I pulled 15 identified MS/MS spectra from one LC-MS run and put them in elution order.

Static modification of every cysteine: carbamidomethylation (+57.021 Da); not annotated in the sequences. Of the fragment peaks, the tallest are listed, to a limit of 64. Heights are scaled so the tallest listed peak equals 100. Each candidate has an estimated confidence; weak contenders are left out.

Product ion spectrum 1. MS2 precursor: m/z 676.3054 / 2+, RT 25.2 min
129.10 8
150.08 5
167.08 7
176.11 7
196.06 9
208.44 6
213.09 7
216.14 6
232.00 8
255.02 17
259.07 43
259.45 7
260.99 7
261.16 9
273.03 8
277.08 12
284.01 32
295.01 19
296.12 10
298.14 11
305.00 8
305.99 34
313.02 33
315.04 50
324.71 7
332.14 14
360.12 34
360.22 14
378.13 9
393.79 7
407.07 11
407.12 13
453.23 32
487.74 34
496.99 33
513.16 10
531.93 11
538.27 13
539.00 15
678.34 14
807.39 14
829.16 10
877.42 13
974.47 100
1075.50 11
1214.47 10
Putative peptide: EM[+15.9949]TPAESTEVNK [probable, 90%]
Matched peaks: {"y2": 261.16, "y3": 360.22, "y8": 877.42, "y9": 974.47, "y9++": 487.74, "y10++": 538.27, "b2": 277.08, "b3": 378.13, "y1-H2O": 129.10, "b2-CH4SO": 213.09, "b2-H2O": 259.07, "b3-H2O": 360.12}

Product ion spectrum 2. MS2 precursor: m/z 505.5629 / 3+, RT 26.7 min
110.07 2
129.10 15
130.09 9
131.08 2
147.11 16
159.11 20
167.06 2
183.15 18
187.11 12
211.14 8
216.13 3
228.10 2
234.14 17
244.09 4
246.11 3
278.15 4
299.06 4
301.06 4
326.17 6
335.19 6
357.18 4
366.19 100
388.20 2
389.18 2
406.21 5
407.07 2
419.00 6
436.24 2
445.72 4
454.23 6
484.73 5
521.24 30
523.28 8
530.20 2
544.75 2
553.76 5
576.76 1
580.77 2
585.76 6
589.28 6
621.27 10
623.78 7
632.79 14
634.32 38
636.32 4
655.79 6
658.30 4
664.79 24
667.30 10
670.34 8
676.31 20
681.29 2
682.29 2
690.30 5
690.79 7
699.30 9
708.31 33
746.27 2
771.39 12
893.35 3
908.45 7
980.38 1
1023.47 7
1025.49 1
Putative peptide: VSSAM[+15.9949]DHTFSTTSK [secure, 99%]
Matched peaks: {"y1": 147.11, "y2": 234.14, "y3": 335.19, "y4": 436.24, "y5": 523.28, "y6": 670.34, "y7": 771.39, "y8": 908.45, "y9": 1023.47, "y10++": 585.76, "y11++": 621.27, "y12++": 664.79, "y13++": 708.31, "b2": 187.11, "y1-H2O": 129.10, "y1-NH3": 130.09, "y2-H2O": 216.13, "y8-H2O++": 445.72, "y10-CH4SO++": 553.76, "y10-H2O++": 576.76, "y11-CH4SO++": 589.28, "y12-CH4SO++": 632.79, "y12-H2O++": 655.79, "y13-CH4SO++": 676.31, "y13-H2O++": 699.30, "a2": 159.11, "SSA-H2O internal": 228.10, "SSA internal": 246.11, "imm H": 110.07}

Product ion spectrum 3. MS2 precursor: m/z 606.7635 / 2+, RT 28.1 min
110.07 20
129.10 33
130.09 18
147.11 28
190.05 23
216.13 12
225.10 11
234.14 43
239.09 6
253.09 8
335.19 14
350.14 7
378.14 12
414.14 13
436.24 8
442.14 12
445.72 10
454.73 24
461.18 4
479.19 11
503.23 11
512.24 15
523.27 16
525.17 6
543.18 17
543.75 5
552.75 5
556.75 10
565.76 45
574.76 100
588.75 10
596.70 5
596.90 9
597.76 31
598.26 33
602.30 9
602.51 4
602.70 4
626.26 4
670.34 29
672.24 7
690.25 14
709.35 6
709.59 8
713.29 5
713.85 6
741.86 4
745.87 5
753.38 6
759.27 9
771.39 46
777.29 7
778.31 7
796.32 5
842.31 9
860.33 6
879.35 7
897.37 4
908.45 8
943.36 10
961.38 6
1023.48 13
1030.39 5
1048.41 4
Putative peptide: [+42.0106]-M[+15.9949]DHTFSTTSK [secure, 99%]
Matched peaks: {"y1": 147.11, "y2": 234.14, "y3": 335.19, "y4": 436.24, "y5": 523.27, "y6": 670.34, "y7": 771.39, "y8": 908.45, "y8++": 454.73, "y9": 1023.48, "y9++": 512.24, "b1": 190.05, "b3": 442.14, "b4": 543.18, "b5": 690.25, "b6": 777.29, "y1-H2O": 129.10, "y1-NH3": 130.09, "y2-H2O": 216.13, "y7-H2O": 753.38, "y8-H2O++": 445.72, "y9-H2O++": 503.23, "b3-CH4SO": 378.14, "b4-CH4SO": 479.19, "b4-H2O": 525.17, "b5-CH4SO": 626.26, "b5-H2O": 672.24, "b6-CH4SO": 713.29, "b6-H2O": 759.27, "b7-H2O": 860.33, "b8-H2O": 961.38, "b9-H2O": 1048.41, "a3": 414.14, "precursor-CH4SO++": 574.76, "precursor-H2O++": 597.76, "DH-CO internal": 225.10, "DH internal": 253.09, "imm H": 110.07, "precursor-H2O++ M+1": 598.26}

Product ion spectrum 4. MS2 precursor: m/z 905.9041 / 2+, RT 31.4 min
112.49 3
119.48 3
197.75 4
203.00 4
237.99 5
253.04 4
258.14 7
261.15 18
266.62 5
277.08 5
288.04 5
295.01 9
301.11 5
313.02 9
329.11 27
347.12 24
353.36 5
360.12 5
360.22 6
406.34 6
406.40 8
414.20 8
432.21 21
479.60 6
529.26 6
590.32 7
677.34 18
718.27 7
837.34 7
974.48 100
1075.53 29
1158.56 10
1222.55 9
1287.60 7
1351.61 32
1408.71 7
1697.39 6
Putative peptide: SDSGIEM[+15.9949]TPAESTEVNK [secure, 99%]
Matched peaks: {"y2": 261.15, "y3": 360.22, "y5": 590.32, "y6": 677.34, "y9": 974.48, "y10": 1075.53, "y11": 1222.55, "y12": 1351.61, "b4": 347.12, "b8": 837.34, "y10-H2O++": 529.26, "y11-CH4SO": 1158.56, "y12-CH4SO": 1287.60, "b4-H2O": 329.11, "b7-H2O": 718.27, "SGI internal": 258.14, "EM[+15.9949] internal": 277.08}

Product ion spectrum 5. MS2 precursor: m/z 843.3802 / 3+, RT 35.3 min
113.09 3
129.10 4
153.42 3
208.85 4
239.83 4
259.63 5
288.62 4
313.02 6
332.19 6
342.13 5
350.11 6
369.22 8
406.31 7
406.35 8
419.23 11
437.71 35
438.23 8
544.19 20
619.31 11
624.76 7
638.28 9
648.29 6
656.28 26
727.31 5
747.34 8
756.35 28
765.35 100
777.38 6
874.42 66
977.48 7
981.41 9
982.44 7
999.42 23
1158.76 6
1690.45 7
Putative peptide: PEDDSPGSITPPSSGTEPSAAESQGK [probable, 90%]
Matched peaks: {"y3": 332.19, "y4": 419.23, "y6": 619.31, "y8": 777.38, "y9": 874.42, "y9++": 437.71, "y16++": 765.35, "b3": 342.13, "b5": 544.19, "b10": 999.42, "y1-H2O": 129.10, "y16-H2O++": 756.35, "b10-H2O": 981.41}

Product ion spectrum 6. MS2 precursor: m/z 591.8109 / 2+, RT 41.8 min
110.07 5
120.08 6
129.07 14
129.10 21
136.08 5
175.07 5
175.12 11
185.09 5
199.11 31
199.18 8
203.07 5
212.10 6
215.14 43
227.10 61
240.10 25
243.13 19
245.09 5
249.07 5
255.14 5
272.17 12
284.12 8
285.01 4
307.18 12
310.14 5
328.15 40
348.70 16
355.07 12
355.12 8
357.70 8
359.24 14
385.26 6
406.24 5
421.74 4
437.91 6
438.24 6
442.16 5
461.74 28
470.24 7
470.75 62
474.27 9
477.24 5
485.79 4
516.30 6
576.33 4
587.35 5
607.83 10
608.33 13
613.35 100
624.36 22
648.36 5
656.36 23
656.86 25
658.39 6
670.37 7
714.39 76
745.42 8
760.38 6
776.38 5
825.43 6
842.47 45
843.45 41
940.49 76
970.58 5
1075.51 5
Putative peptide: LEPETPMLPR [secure, 99%]
Matched peaks: {"y1": 175.12, "y2": 272.17, "y3": 385.26, "y4": 516.30, "y5": 613.35, "y5++": 307.18, "y6": 714.39, "y6++": 357.70, "y8": 940.49, "y8++": 470.75, "b2": 243.13, "y2-NH3": 255.14, "y6-H2O++": 348.70, "y7-H2O": 825.43, "y8-H2O++": 461.74, "a2": 215.14, "TP internal": 199.11, "EP internal": 227.10, "PET-H2O internal": 310.14, "PET internal": 328.15}

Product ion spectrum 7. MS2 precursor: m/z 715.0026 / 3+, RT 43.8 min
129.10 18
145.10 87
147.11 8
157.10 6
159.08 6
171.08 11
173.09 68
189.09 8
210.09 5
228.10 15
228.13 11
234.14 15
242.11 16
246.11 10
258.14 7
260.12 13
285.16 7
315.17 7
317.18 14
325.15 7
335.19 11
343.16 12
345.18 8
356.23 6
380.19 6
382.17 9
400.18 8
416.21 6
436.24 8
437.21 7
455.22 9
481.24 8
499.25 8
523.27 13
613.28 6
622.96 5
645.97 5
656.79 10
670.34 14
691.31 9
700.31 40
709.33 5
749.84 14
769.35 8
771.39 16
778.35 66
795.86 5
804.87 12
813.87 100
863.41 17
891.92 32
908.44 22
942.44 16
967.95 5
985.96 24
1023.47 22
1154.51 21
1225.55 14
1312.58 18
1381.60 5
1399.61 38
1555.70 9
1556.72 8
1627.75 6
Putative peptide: TASTGVAGVSSAMDHTFSTTSK [secure, 99%]
Matched peaks: {"y1": 147.11, "y2": 234.14, "y3": 335.19, "y4": 436.24, "y5": 523.27, "y6": 670.34, "y7": 771.39, "y8": 908.44, "y9": 1023.47, "y10": 1154.51, "y11": 1225.55, "y11++": 613.28, "y12": 1312.58, "y12++": 656.79, "y13": 1399.61, "y13++": 700.31, "y14++": 749.84, "y15": 1555.70, "y15++": 778.35, "y16++": 813.87, "y17++": 863.41, "y18++": 891.92, "y19++": 942.44, "y20++": 985.96, "b2": 173.09, "b3": 260.12, "y1-H2O": 129.10, "y3-H2O": 317.18, "y13-H2O": 1381.60, "y13-H2O++": 691.31, "y15-H2O++": 769.35, "y16-H2O++": 804.87, "b3-H2O": 242.11, "b4-H2O": 343.16, "b5-H2O": 400.18, "b6-H2O": 499.25, "a2": 145.10, "precursor-NH3+++": 709.33, "GV internal": 157.10, "AS internal": 159.08, "ST-H2O internal": 171.08, "ST internal": 189.09, "STG-H2O internal": 228.10, "GVA internal": 228.13, "STG internal": 246.11, "TGV internal": 258.14, "GVAG internal": 285.16, "AGVS internal": 315.17, "STGV internal": 345.18}

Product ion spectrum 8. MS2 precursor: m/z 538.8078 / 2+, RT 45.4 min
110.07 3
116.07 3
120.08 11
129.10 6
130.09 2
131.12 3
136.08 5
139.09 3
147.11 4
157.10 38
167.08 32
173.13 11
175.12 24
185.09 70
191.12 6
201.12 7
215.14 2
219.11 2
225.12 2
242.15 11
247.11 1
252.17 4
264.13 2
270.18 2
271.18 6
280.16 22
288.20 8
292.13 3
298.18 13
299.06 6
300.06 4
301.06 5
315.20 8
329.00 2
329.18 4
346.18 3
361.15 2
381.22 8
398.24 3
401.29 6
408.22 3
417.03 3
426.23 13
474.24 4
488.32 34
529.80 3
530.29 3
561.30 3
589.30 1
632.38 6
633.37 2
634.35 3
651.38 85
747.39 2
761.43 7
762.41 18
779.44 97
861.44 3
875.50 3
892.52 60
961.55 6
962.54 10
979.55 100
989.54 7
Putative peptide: PSIQYSILR [secure, 99%]
Matched peaks: {"y1": 175.12, "y2": 288.20, "y3": 401.29, "y4": 488.32, "y5": 651.38, "y6": 779.44, "y7": 892.52, "y8": 979.55, "b2": 185.09, "b3": 298.18, "b4": 426.23, "b5": 589.30, "y2-NH3": 271.18, "y5-H2O": 633.37, "y5-NH3": 634.35, "y6-H2O": 761.43, "y6-NH3": 762.41, "y6-H2O++": 381.22, "y7-NH3": 875.50, "y8-H2O": 961.55, "y8-NH3": 962.54, "b2-H2O": 167.08, "b3-H2O": 280.16, "b4-H2O": 408.22, "a2": 157.10, "a3": 270.18, "a4": 398.24, "a5": 561.30, "precursor-H2O++": 529.80, "precursor-NH3++": 530.29, "SI-CO internal": 173.13, "SI internal": 201.12, "IQ internal": 242.15, "QY-CO internal": 264.13, "QY internal": 292.13, "SIQ internal": 329.18, "imm Y": 136.08}

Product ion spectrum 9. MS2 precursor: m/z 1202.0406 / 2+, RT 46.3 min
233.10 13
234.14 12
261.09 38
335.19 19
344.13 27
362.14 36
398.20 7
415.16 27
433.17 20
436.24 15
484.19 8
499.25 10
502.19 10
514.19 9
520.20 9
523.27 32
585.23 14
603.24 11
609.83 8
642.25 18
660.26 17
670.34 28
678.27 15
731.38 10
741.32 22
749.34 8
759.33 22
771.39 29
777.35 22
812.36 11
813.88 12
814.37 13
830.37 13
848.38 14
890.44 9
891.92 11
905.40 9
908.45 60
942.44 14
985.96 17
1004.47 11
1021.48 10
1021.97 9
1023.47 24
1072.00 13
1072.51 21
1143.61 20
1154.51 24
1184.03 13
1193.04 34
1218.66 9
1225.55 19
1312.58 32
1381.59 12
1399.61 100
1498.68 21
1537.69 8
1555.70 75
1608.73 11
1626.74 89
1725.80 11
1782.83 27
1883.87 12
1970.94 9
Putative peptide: METASTGVAGVSSAMDHTFSTTSK [secure, 99%]
Matched peaks: {"y2": 234.14, "y3": 335.19, "y4": 436.24, "y5": 523.27, "y6": 670.34, "y7": 771.39, "y8": 908.45, "y9": 1023.47, "y10": 1154.51, "y11": 1225.55, "y12": 1312.58, "y13": 1399.61, "y14": 1498.68, "y15": 1555.70, "y16": 1626.74, "y16++": 813.88, "y17": 1725.80, "y18": 1782.83, "y18++": 891.92, "y19": 1883.87, "y19++": 942.44, "y20++": 985.96, "y21++": 1021.48, "y22++": 1072.00, "b2": 261.09, "b3": 362.14, "b4": 433.17, "b5": 520.20, "b7": 678.27, "b8": 777.35, "b9": 848.38, "b10": 905.40, "b11": 1004.47, "y8-H2O": 890.44, "y13-H2O": 1381.59, "y15-H2O": 1537.69, "y16-H2O": 1608.73, "b3-H2O": 344.13, "b4-H2O": 415.16, "b5-H2O": 502.19, "b6-H2O": 603.24, "b7-H2O": 660.26, "b8-H2O": 759.33, "b9-H2O": 830.37, "a2": 233.10, "precursor-H2O++": 1193.04, "y16++ M+1": 814.37, "y22++ M+1": 1072.51}

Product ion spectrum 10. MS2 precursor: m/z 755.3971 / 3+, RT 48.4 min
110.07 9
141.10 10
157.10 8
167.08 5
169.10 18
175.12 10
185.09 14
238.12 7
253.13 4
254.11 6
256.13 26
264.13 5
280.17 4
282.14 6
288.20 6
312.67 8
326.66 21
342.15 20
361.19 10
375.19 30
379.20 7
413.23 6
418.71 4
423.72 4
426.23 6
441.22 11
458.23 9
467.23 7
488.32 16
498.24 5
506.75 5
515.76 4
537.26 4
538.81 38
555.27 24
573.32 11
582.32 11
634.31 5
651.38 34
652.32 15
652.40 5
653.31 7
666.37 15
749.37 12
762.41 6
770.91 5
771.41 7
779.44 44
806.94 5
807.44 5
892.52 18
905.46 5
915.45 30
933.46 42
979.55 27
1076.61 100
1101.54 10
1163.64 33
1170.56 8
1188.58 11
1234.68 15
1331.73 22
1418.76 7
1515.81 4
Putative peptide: FGHVGGPPPSPASPSIQYSILR [secure, 99%]
Matched peaks: {"y1": 175.12, "y2": 288.20, "y4": 488.32, "y5": 651.38, "y6": 779.44, "y7": 892.52, "y8": 979.55, "y9": 1076.61, "y9++": 538.81, "y10": 1163.64, "y10++": 582.32, "y11": 1234.68, "y12": 1331.73, "y12++": 666.37, "y13": 1418.76, "y14": 1515.81, "y15++": 806.94, "b3": 342.15, "b4": 441.22, "b5": 498.24, "b6": 555.27, "b7": 652.32, "b7++": 326.66, "b8": 749.37, "b8++": 375.19, "b9++": 423.72, "b10": 933.46, "b10++": 467.23, "b11++": 515.76, "b12": 1101.54, "b13": 1188.58, "y6-NH3": 762.41, "y10-H2O++": 573.32, "b7-H2O": 634.31, "b10-H2O": 915.45, "b10-H2O++": 458.23, "b11-H2O++": 506.75, "b13-H2O": 1170.56, "a4": 413.23, "a10": 905.46, "PA-CO internal": 141.10, "VG internal": 157.10, "PS-H2O internal": 167.08, "PA internal": 169.10, "PS internal": 185.09, "SPA-H2O internal": 238.12, "SPA internal": 256.13, "PPS-H2O internal": 264.13, "PPS internal": 282.14, "PPPS internal": 379.20, "PSIQ internal": 426.23, "PPSPAS internal": 537.26, "imm H": 110.07, "y15++ M+1": 807.44}

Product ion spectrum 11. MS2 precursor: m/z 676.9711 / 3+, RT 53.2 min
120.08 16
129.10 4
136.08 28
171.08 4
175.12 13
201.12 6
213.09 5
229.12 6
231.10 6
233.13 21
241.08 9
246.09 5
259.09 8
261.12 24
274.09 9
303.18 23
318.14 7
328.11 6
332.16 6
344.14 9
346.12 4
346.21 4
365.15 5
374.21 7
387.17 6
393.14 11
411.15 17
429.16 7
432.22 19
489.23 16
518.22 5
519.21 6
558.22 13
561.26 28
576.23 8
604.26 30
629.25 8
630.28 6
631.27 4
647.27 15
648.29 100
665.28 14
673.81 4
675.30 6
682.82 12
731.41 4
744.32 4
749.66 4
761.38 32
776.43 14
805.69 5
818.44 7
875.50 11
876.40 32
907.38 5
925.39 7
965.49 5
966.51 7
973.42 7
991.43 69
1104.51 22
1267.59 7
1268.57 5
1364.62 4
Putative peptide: EESTFAPYIDDLSEEQR [secure, 99%]
Matched peaks: {"y1": 175.12, "y2": 303.18, "y3": 432.22, "y4": 561.26, "y5": 648.29, "y6": 761.38, "y8": 991.43, "y9": 1104.51, "y10": 1267.59, "y11": 1364.62, "y11++": 682.82, "b2": 259.09, "b3": 346.12, "b6": 665.28, "b8": 925.39, "y5-H2O": 630.28, "y5-NH3": 631.27, "y8-H2O": 973.42, "y11-H2O++": 673.81, "b2-H2O": 241.08, "b3-H2O": 328.11, "b4-H2O": 429.16, "b5-H2O": 576.23, "b6-H2O": 647.27, "b7-H2O": 744.32, "b8-H2O": 907.38, "a2": 231.10, "LS internal": 201.12, "ID internal": 229.12, "PY-CO internal": 233.13, "PY internal": 261.12, "APY internal": 332.16, "IDD internal": 344.14, "PYI internal": 374.21, "PYID internal": 489.23, "PYIDD internal": 604.26, "imm F": 120.08, "imm Y": 136.08}

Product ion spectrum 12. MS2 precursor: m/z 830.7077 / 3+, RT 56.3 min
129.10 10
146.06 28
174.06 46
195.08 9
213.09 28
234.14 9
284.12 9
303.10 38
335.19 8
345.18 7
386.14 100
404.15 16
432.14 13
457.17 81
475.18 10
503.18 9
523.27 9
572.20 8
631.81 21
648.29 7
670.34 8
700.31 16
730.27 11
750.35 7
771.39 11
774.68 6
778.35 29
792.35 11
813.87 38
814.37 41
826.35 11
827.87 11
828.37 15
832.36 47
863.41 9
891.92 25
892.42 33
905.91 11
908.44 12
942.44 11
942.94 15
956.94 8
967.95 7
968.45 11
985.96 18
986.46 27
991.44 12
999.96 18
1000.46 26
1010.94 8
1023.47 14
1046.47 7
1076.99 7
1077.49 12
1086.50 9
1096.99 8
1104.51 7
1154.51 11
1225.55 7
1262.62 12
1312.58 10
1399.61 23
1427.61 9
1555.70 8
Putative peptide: AM[+15.9949]ETASTGVAGVSSAMDHTFSTTSK [secure, 99%]
Matched peaks: {"y2": 234.14, "y3": 335.19, "y5": 523.27, "y6": 670.34, "y7": 771.39, "y8": 908.44, "y9": 1023.47, "y10": 1154.51, "y11": 1225.55, "y12": 1312.58, "y13": 1399.61, "y13++": 700.31, "y15": 1555.70, "y15++": 778.35, "y16++": 813.87, "y17++": 863.41, "y18++": 891.92, "y19++": 942.44, "y20++": 985.96, "y1-H2O": 129.10, "b3-CH4SO": 284.12, "STGV internal": 345.18, "y16++ M+1": 814.37, "y18++ M+1": 892.42, "y19++ M+1": 942.94, "y20++ M+1": 986.46}

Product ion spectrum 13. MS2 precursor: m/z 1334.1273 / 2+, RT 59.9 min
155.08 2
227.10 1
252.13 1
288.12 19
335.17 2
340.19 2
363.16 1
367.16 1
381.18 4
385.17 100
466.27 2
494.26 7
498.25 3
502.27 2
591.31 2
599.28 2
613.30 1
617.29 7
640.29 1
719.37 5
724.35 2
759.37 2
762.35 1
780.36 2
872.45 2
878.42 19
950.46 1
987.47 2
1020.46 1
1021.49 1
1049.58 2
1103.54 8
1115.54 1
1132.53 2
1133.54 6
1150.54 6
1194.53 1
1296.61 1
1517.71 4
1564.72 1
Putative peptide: GLAEPGSFLDYPSTEPQPGPELPPGD [probable, 90%]
Matched peaks: {"y3": 288.12, "y4": 385.17, "y5": 498.25, "y7": 724.35, "y9": 878.42, "y11": 1103.54, "y15": 1517.71, "b8": 759.37, "b9": 872.45, "b10": 987.47, "b11": 1150.54, "b15": 1564.72, "y4-H2O": 367.16, "b11-H2O": 1132.53, "PG internal": 155.08, "EP internal": 227.10, "PGP internal": 252.13, "PEL internal": 340.19, "PGPE internal": 381.18, "PGPEL internal": 494.26, "PGSFL internal": 502.27, "PGPELP internal": 591.31, "PGSFLD internal": 617.29, "PSTEPQ internal": 640.29}

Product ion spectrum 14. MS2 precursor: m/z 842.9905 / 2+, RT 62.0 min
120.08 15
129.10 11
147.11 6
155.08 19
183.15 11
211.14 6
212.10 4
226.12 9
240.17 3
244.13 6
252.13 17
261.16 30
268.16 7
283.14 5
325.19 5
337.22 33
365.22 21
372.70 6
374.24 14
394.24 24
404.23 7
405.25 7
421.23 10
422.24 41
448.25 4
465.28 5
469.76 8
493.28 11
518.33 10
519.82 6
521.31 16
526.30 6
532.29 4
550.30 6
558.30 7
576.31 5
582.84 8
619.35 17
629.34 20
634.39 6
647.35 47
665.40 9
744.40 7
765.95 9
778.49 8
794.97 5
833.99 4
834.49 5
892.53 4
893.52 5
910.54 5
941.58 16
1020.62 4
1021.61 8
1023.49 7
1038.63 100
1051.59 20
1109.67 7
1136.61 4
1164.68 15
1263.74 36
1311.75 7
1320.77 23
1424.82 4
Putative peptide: PGPLGPGAPPPLLFLNK [secure, 99%]
Matched peaks: {"y1": 147.11, "y2": 261.16, "y3": 374.24, "y4": 521.31, "y5": 634.39, "y8": 941.58, "y9": 1038.63, "y9++": 519.82, "y10": 1109.67, "y12": 1263.74, "y13": 1320.77, "y15++": 765.95, "b2": 155.08, "b3": 252.13, "b4": 365.22, "b5": 422.24, "b7": 576.31, "b8": 647.35, "b9": 744.40, "b12": 1051.59, "b13": 1164.68, "b14": 1311.75, "b15": 1424.82, "y1-H2O": 129.10, "y2-NH3": 244.13, "y9-NH3": 1021.61, "b5-H2O": 404.23, "b7-H2O": 558.30, "b8-H2O": 629.34, "a4": 337.22, "a5": 394.24, "a8": 619.35, "precursor-H2O++": 833.99, "PL-CO internal": 183.15, "PL internal": 211.14, "GPG internal": 212.10, "PGA internal": 226.12, "GPL internal": 268.16, "GPGA internal": 283.14, "GPLG internal": 325.19, "PPPL internal": 405.25, "PLGPGA internal": 493.28, "PPPLL internal": 518.33, "PPPLLF internal": 665.40, "imm F": 120.08, "precursor-H2O++ M+1": 834.49}

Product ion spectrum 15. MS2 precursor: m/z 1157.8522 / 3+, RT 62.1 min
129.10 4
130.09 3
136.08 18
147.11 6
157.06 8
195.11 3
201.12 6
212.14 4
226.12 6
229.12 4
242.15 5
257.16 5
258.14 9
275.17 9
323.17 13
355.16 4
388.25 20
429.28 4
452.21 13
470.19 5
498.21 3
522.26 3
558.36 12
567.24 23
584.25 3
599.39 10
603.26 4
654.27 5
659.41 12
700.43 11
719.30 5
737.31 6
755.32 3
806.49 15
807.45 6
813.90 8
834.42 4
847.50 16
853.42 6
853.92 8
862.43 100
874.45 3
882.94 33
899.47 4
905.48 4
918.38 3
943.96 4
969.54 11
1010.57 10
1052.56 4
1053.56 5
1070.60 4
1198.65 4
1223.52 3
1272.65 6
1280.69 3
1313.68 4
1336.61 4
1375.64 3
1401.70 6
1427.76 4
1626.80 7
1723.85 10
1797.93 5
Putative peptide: [+42.0106]-GEGSCYTSLISDICYPPQEDSTYFTGILQK [probable, 90%]
Matched peaks: {"y1": 147.11, "y2": 275.17, "y3": 388.25, "y5": 558.36, "y6": 659.41, "y7": 806.49, "y8": 969.54, "y9": 1070.60, "y11": 1272.65, "y12": 1401.70, "y14": 1626.80, "y14++": 813.90, "y15": 1723.85, "y15++": 862.43, "y16++": 943.96, "y1-H2O": 129.10, "y1-NH3": 130.09, "y2-H2O": 257.16, "y2-NH3": 258.14, "y9-NH3": 1053.56, "y15-H2O++": 853.42, "y15-NH3++": 853.92, "PP internal": 195.11, "SL internal": 201.12, "PQ internal": 226.12, "DI internal": 229.12, "LQ internal": 242.15, "PPQ internal": 323.17, "PQE internal": 355.16, "PPQE internal": 452.21, "PQED internal": 470.19, "PPQED internal": 567.24, "PPQEDS internal": 654.27, "imm Y": 136.08}

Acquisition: Sample from Homo sapiens. Fragmentation used: HCD.